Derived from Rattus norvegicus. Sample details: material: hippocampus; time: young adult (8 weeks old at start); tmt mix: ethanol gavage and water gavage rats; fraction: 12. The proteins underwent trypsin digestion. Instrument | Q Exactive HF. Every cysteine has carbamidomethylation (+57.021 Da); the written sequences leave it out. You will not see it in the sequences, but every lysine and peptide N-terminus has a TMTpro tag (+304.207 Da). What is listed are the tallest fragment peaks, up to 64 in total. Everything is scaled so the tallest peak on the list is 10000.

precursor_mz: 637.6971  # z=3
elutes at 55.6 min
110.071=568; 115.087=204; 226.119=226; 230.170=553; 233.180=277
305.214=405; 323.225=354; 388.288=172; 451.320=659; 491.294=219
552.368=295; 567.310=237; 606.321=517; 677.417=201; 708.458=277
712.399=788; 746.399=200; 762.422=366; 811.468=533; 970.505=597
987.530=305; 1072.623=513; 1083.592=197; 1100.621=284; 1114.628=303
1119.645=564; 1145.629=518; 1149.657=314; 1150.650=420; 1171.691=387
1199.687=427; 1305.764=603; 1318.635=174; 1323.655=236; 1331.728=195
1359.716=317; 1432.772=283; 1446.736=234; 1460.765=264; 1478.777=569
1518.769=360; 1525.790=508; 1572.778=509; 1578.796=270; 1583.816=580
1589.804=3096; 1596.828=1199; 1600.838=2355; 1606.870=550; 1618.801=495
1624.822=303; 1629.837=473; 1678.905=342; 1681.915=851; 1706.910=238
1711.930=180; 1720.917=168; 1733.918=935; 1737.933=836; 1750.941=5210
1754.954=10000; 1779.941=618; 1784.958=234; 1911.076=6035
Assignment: WDRPQIVCTK
How sure: probable
Molecular formula: C73[13C]14H141N19[15N]4O22S; Calculated monoisotopic mass: 1910.0693 Da; Precursor error: +0.1 ppm; Intensity explained: 28%; Cleavages seen: 8 of 9; From protein: Neurocan core protein (Ncan, P55067); Position in protein: 1205-1214
Annotation: whole tag 305.214 | y(1) 451.320 | b(1) 491.294 | y(2) 552.368 | b(2) 606.321 | y(3) 712.399 | b(3) 762.422 | y(4) 811.468 | b(5)-NH3 970.505 | b(5) 987.530 | a(6) 1072.623 | b(6)-NH3 1083.592 | b(6) 1100.621 | y(7) 1149.657 | a(7) 1171.691 | b(7) 1199.687 | y(8) 1305.764 | a(8) 1331.728 | b(8) 1359.716 | a(9) 1432.772 | b(9) 1460.765 | p 1911.076